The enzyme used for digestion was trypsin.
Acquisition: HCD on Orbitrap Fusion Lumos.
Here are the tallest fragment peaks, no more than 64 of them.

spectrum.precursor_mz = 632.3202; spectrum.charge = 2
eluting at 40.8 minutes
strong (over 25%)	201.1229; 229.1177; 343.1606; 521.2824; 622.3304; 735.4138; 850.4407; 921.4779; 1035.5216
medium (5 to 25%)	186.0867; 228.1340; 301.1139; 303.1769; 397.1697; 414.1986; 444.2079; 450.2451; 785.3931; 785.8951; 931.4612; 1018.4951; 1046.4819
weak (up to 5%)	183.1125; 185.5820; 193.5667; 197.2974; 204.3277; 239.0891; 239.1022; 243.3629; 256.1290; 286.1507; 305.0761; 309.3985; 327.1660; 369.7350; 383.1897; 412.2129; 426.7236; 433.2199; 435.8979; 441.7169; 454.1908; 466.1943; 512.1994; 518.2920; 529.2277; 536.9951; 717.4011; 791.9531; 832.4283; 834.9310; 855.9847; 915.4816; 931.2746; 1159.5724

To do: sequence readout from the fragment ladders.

From precursor m/z 632.3202 and charge 2+, the neutral mass comes to 1262.626 Da.

Reading from the C-terminal end, the y series starts at water plus a proton (19.018):
y2 303.1769: +284.1591 = a gap, perhaps Q + R
y3 450.2451: +147.0682 = F
y4 521.2824: +71.0373 = A
y5 622.3304: +101.0480 = T
y6 735.4138: +113.0834 = L/I
y7 850.4407: +115.0269 = D
y8 921.4779: +71.0372 = A
y9 1035.5216: +114.0437 = N
Gap from the last y ion to MH+: 228.11 = a gap, perhaps D + L/I, or E + V, or M + P

b series, read from the N-terminus, starting from a proton (1.007):
b2 229.1177: +228.1104 = a gap, perhaps D + L/I, or E + V, or M + P
b3 343.1606: +114.0429 = N
b4 414.1986: +71.0380 = A
b5 529.2277: +115.0291 = D

Partial sequence: [gap 228.1104]NADLTAF[gap 284.1591]. Read L as L or I.

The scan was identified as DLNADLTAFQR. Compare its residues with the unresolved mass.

228.1104 = DL (calculated 228.111)
284.1591 = QR (calculated 284.160)
Total: 1262.626 Da calculated, 1262.626 Da from the precursor.

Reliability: 0.99
Annotated peaks:
| m/z | ion |
|---|---|
| 850.44 | y(7) |
| 201.12 | a(2) |
| 622.33 | y(5) |
| 735.41 | y(6) |
| 921.48 | y(8) |
| 1035.52 | y(9) |
| 521.28 | y(4) |
| 229.12 | b(2) |
| 343.16 | b(3) |
| 186.09 | int NA |
| 450.25 | y(3) |
| 1018.50 | y(9)-NH3 |
| 414.20 | b(4) |
| 301.11 | int NAD |
| 303.18 | y(2) |
| 228.13 | int LN |
| 397.17 | b(4)-NH3 |
| 529.23 | b(5) |
| 512.20 | b(5)-NH3 |
| 286.15 | y(2)-NH3 |
| 832.43 | y(7)-H2O |
| 433.22 | y(3)-NH3 |
| 717.40 | y(6)-H2O |